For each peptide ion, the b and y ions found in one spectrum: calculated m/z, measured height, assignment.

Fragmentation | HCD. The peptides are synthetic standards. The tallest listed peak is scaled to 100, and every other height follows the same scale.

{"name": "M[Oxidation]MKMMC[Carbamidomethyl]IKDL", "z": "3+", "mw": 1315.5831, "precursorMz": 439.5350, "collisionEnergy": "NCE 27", "mz_array": [132.102, 244.658, 247.129, 269.613, 279.083, 324.673, 375.224, 407.178, 415.148, 488.308, 519.761, 538.219, 585.281, 593.251, 648.339, 669.259, 779.379, 829.290, 910.419, 942.374], "intensity_array": [100, 3, 8, 2, 3, 9, 32, 8, 2, 27, 26, 16, 10, 9, 34, 6, 9, 4, 5, 2], "ion": ["y1", "y4²⁺", "y2", "b4²⁺", "b2", "y5²⁺", "y3", "b3", "b6²⁺", "y4", "y8²⁺", "b4", "y9²⁺", "b9²⁺", "y5", "b5", "y6", "b6", "y7", "b7"]}

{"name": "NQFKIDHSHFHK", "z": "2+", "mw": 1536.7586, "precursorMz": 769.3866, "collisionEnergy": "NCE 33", "mz_array": [147.113, 243.109, 284.172, 390.177, 431.240, 518.272, 568.299, 631.356, 648.336, 655.331, 696.334, 746.383, 792.390, 907.417, 1020.501, 1107.533, 1148.596, 1254.601, 1295.664], "intensity_array": [48, 100, 52, 48, 32, 9, 13, 15, 22, 23, 26, 26, 45, 40, 56, 15, 36, 29, 44], "ion": ["y1", "b2", "y2", "b3", "y3", "b4", "y4", "b5", "y10²⁺", "y5", "b11²⁺", "b6", "y6", "y7", "y8", "b9", "y9", "b10", "y10"]}

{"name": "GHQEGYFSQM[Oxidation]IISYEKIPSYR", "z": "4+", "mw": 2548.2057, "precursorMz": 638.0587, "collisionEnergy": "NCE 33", "mz_array": [175.119, 195.088, 261.637, 323.146, 336.640, 338.182, 382.227, 410.175, 425.214, 452.189, 453.691, 509.210, 522.267, 528.280, 571.796, 591.238, 628.338, 635.351, 672.274, 684.880, 758.397, 763.446, 792.372, 819.342, 822.427, 865.943, 892.489, 906.374, 939.477, 1055.552, 1142.584, 1255.668, 1368.752], "intensity_array": [8, 14, 10, 8, 2, 2, 1, 2, 5, 5, 5, 14, 100, 5, 23, 4, 26, 24, 40, 16, 19, 12, 2, 13, 3, 7, 12, 4, 3, 6, 18, 7, 3], "ion": ["y1", "b2", "y4²⁺", "b3", "b6²⁺", "y2", "y6²⁺", "b7²⁺", "y3", "b4", "b8²⁺", "b5", "y4", "y8²⁺", "y9²⁺", "b10²⁺", "y10²⁺", "y5", "b6", "y11²⁺", "y12²⁺", "y6", "b20³⁺", "b7", "y13²⁺", "y14²⁺", "y7", "b8", "y15²⁺", "y8", "y9", "y10", "y11"]}

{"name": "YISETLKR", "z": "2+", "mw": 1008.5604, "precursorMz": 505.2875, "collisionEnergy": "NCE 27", "mz_array": [175.119, 259.176, 277.155, 303.214, 323.698, 364.187, 367.214, 416.298, 423.756, 493.229, 517.346, 594.277, 646.388, 707.361, 733.420, 846.504], "intensity_array": [7, 1, 20, 1, 1, 2, 19, 2, 11, 1, 8, 1, 6, 1, 100, 5], "ion": ["y1", "y4²⁺", "b2", "y2", "y5²⁺", "b3", "y6²⁺", "y3", "y7²⁺", "b4", "y4", "b5", "y5", "b6", "y6", "y7"]}

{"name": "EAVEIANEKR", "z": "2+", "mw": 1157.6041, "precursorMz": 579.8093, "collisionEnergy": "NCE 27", "mz_array": [175.119, 201.087, 300.155, 303.214, 309.172, 365.714, 429.198, 430.235, 432.257, 479.769, 515.288, 542.282, 546.299, 613.319, 617.337, 727.362, 730.421, 856.405, 859.463, 958.532, 984.500, 1029.569], "intensity_array": [12, 54, 22, 25, 2, 12, 30, 22, 6, 71, 22, 8, 27, 3, 100, 1, 62, 4, 73, 18, 1, 1], "ion": ["y1", "b2", "b3", "y2", "y5²⁺", "y6²⁺", "b4", "y7²⁺", "y3", "y8²⁺", "y9²⁺", "b5", "y4", "b6", "y5", "b7", "y6", "b8", "y7", "y8", "b9", "y9"]}

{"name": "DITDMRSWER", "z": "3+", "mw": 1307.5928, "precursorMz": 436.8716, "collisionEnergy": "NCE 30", "mz_array": [175.119, 229.118, 304.162, 330.166, 367.191, 432.711, 490.224, 540.748, 577.273, 597.290], "intensity_array": [13, 6, 2, 1, 2, 98, 14, 100, 6, 2], "ion": ["y1", "b2", "y2", "b3", "y5²⁺", "y6²⁺", "y7²⁺", "y8²⁺", "y4", "y9²⁺"]}

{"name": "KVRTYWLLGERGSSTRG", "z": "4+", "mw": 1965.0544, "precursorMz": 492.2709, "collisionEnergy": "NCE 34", "mz_array": [228.171, 232.140, 324.695, 333.188, 340.512, 360.691, 373.222, 378.207, 417.735, 420.220, 425.212, 453.723, 474.277, 485.319, 510.265, 530.819, 545.298, 564.274, 566.807, 580.304, 613.327, 648.383, 659.847, 741.378, 791.902, 817.444, 834.462, 947.546], "intensity_array": [1, 1, 2, 1, 2, 4, 1, 1, 5, 1, 3, 58, 7, 1, 100, 1, 3, 4, 47, 9, 34, 3, 9, 1, 1, 5, 3, 2], "ion": ["b2", "y2", "b5²⁺", "y3", "y10³⁺", "y7²⁺", "b9³⁺", "y11³⁺", "b6²⁺", "y4", "y8²⁺", "y9²⁺", "b7²⁺", "b4", "y10²⁺", "b8²⁺", "b14³⁺", "y6", "y11²⁺", "y15³⁺", "y16³⁺", "b5", "y12²⁺", "y13²⁺", "y14²⁺", "b14²⁺", "b6", "b7"]}